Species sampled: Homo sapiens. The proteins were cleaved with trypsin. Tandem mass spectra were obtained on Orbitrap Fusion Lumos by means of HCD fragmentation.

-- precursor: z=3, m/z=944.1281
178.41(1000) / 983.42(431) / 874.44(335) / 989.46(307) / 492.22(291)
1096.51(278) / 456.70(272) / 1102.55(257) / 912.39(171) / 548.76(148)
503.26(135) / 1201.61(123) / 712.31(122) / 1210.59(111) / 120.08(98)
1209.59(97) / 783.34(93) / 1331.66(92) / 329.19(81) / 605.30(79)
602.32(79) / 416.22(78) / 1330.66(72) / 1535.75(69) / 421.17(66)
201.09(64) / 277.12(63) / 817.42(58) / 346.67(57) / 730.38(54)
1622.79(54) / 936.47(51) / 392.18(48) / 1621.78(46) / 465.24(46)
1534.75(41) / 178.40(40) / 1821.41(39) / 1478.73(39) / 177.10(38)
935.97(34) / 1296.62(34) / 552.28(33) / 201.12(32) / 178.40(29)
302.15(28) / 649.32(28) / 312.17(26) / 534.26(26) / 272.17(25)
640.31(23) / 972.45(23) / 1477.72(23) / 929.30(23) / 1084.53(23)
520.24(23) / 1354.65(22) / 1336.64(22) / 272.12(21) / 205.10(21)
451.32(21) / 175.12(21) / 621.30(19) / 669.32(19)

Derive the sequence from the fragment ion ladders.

Precursor: m/z 944.1281; charge: 3+; neutral mass: 2829.362 Da.

The y series goes from the C-terminus, and its starting value is water plus a proton (19.018):
y1 175.12: +156.10 = R
y2 272.17: +97.05 = P
y3 329.19: +57.02 = G
y4 416.22: +87.03 = S
y5 503.26: +87.04 = S
y6 602.32: +99.06 = V
y7 730.38: +128.06 = Q
y8 817.42: +87.04 = S
y9 874.44: +57.02 = G
y10 989.46: +115.02 = D
y11 1102.55: +113.09 = L/I
y12 1201.61: +99.06 = V
y13 1330.66: +129.05 = E
y14 1477.72: +147.06 = F
y15 1534.75: +57.03 = G
y16 1621.78: +87.03 = S
From the final y ion to the full peptide (MH+): 1208.59 = residues not identified by this step

With a proton (1.007) as the starting point, the b ladder from the N-terminus reads:
b1 465.24: +464.23 = C(+57.02) with the terminal +304.21
b2 552.28: +87.04 = S
b3 712.31: +160.03 = C(+57.02)
b4 783.34: +71.03 = A
b5 912.39: +129.05 = E
b6 983.42: +71.03 = A
b7 1096.51: +113.09 = L/I
b8 1209.59: +113.08 = L/I
b9 1296.62: +87.03 = S

Assigned peptide (+304.21)-C(+57.02)SC(+57.02)AEALLSGFEVIDGSQVSSGPR, theoretical mass 2829.360 Da. Telling L from I takes more than these masses.

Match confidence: 99%
Peak identities:
mz,ion
120.08,imm F
175.12,y1
177.10,int. GF-CO
201.09,int. AE
201.12,int. LS
205.10,int. GF
272.12,int. AEA
272.17,y2
277.12,int. FE
312.17,y3-NH3
329.19,y3
416.22,y4
421.17,int. SGFE
465.24,b1
503.26,y5
552.28,b2
602.32,y6
712.31,b3
730.38,y7
783.34,b4
817.42,y8
874.44,y9
912.39,b5
983.42,b6
989.46,y10
1084.53,y11-H2O
1096.51,b7
1102.55,y11
1201.61,y12
1209.59,b8
1210.59,b8 13C
1296.62,b9
1330.66,y13
1331.66,y13 13C
1477.72,y14
1478.73,y14 13C
1534.75,y15
1535.75,y15 13C
1621.78,y16
1622.79,y16 13C